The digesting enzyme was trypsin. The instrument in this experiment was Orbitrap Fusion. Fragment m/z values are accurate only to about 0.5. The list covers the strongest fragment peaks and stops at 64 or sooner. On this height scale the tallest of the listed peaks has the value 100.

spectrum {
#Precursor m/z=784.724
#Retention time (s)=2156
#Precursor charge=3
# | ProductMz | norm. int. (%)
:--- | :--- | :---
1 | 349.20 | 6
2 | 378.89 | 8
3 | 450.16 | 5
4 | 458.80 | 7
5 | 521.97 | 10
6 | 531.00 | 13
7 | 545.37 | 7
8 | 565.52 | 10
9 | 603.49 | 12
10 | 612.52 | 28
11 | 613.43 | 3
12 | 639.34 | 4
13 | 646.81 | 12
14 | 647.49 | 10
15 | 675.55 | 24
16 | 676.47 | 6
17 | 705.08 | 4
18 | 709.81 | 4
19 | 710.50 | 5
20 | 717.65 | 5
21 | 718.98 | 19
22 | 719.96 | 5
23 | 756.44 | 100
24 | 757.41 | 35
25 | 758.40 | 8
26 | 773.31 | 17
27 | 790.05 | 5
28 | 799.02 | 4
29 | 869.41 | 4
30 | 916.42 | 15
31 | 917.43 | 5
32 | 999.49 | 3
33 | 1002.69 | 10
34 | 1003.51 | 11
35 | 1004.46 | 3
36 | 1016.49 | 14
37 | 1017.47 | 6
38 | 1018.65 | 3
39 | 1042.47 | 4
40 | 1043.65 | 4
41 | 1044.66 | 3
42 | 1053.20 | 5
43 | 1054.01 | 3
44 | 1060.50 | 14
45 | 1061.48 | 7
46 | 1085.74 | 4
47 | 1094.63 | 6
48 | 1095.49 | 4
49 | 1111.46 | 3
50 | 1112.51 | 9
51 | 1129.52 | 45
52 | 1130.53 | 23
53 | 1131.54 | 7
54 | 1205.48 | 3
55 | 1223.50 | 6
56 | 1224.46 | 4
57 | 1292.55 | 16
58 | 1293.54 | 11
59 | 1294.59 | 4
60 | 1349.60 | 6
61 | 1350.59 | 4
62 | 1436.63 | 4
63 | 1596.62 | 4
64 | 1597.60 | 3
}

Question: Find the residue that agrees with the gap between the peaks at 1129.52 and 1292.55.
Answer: The gap equals 163.03 and corresponds to tyrosine (Y), which has a residue mass of 163.06.

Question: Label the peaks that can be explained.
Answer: [(349.20, "y3"), (378.89, "y7 2+"), (458.80, "y8 2+"), (521.97, "y10-H2O 2+"), (531.00, "y10 2+"), (545.37, "y5"), (565.52, "b10 2+"), (603.49, "y11-H2O 2+"), (612.52, "y11 2+"), (639.34, "b6"), (646.81, "b11 2+"), (675.55, "b12 2+"), (709.81, "b13-H2O 2+"), (718.98, "b13 2+"), (756.44, "y7"), (757.41, "y7 iso1"), (799.02, "b14 2+"), (869.41, "b8"), (916.42, "y8"), (917.43, "y8 iso1"), (999.49, "b9-NH3"), (1002.69, "b18 2+"), (1003.51, "y9"), (1004.46, "y9 iso1"), (1016.49, "b9"), (1017.47, "b9 iso1"), (1042.47, "y10-H2O"), (1053.20, "b19 2+"), (1060.50, "y10"), (1061.48, "y10 iso1"), (1094.63, "b20-H2O 2+"), (1112.51, "b10-NH3"), (1129.52, "b10"), (1130.53, "b10 iso1"), (1223.50, "y11"), (1224.46, "y11 iso1"), (1292.55, "b11"), (1293.54, "b11 iso1"), (1349.60, "b12"), (1350.59, "b12 iso1"), (1436.63, "b13"), (1596.62, "b14"), (1597.60, "b14 iso1")]

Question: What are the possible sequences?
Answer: {"LAINNLDDFIYGSC[+57.0215]PNPVTTK": "secure, 99%"}

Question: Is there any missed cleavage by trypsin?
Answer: Zero missed sites.